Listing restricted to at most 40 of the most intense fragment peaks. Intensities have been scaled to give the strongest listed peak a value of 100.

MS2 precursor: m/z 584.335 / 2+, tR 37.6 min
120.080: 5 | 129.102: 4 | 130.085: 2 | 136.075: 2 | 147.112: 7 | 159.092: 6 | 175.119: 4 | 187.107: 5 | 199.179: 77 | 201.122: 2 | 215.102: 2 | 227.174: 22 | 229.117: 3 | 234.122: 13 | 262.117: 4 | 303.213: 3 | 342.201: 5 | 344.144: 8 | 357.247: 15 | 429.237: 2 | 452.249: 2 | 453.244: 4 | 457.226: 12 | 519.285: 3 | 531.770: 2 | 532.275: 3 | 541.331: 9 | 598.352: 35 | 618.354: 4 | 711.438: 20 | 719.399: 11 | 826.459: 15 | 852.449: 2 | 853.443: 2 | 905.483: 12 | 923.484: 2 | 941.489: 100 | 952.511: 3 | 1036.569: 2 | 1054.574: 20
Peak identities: y1 147.112 | y3 357.247 | y5 541.331 | y6 598.352 | y7 711.438 | y8 826.459 | y9 941.489 | y10 1054.574 | b2 227.174 | b3 342.201 | b4 457.226 | y1-H2O 129.102 | y1-NH3 130.085 | y9-H2O 923.484 | y10-H2O 1036.569 | a2 199.179 | internal ID-CO 201.122 | internal ID 229.117 | internal IDD 344.144
Peptide call: IIDDIGPSPIK, probability 99%
PTMs: none
Formula: C53H90N12O17
Calculated monoisotopic mass: 1166.6547 Da
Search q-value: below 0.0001
Protein's organism: Caenorhabditis elegans
Observed mass: 1166.655 Da

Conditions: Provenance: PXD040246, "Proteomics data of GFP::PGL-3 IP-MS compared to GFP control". The analysed material came from Caenorhabditis elegans. Recorded for this sample: material: embryos; treatment: heat stress (26 °C); extract: GFP-Trap immunoprecipitation. The digesting enzyme was trypsin. Which instrument and fragmentation? Orbitrap Exploris 480 and HCD.